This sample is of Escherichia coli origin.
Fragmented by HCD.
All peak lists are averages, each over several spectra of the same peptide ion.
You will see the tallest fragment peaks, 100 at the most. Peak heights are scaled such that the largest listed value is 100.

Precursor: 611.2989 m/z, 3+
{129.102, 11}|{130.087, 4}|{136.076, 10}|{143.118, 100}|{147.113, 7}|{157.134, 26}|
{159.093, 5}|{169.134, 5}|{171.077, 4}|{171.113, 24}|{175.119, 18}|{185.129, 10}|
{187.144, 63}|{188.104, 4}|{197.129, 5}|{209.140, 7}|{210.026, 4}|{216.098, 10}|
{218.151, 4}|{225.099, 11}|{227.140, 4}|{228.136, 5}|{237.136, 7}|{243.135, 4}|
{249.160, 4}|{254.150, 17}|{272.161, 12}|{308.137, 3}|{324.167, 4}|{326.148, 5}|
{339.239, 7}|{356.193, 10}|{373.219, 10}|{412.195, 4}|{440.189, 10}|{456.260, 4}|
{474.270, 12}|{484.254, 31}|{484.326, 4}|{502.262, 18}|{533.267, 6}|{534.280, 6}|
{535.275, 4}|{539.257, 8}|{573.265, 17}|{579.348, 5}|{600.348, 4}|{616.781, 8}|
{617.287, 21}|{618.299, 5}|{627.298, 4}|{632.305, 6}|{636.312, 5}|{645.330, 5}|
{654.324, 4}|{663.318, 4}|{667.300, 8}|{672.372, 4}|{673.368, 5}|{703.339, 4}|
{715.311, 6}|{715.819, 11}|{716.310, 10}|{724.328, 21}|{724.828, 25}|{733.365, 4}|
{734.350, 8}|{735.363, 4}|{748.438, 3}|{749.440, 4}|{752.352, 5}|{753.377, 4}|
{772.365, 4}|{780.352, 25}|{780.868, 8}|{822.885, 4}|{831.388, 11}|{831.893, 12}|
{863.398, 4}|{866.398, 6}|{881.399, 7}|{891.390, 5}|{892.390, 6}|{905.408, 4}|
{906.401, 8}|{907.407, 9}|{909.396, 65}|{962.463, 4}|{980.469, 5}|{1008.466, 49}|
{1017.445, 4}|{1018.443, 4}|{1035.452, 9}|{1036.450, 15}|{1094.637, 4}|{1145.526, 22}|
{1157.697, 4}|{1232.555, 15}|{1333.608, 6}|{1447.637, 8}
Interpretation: GITINTSHVEYDT[Formyl]PTR, probability 98%
Elemental formula: C78H122N22O29
Monoisotopic mass: 1830.8748 Da
Backbone bonds with an ion: 13 of 15
Order taken from the database: G1-I2, P14-T15
Peak annotations:
143.118: a2
909.396: y7
1008.466: y8
484.254: y4-H2O
780.352: y6
724.828: y12^2 iso1
171.113: b2
1145.526: y9
617.287: y5
724.328: y12^2
502.262: y4
175.119: y1
254.150: b3-H2O
573.265: y9^2
1232.555: y10
831.893: y14^2 iso1
272.161: b3
831.388: y14^2
225.099: internal SH
715.819: y12-NH3^2
356.193: y3-NH3
716.310: y12-NH3^2 iso1
136.076: imm(Y)
373.219: y3
440.189: internal NTSH
216.098: internal NT
667.300: y11^2
780.868: y13^2
616.781: y10^2
1447.637: y12
237.136: internal HV
209.140: internal HV-CO
1333.608: y11
892.390: y7-H2O iso1
326.148: internal TSH
891.390: y7-H2O
228.136: internal IN
618.299: y5 iso1
324.167: internal SHV
188.104: internal NT-CO
822.885: y14-NH3^2
308.137: internal TSH-H2O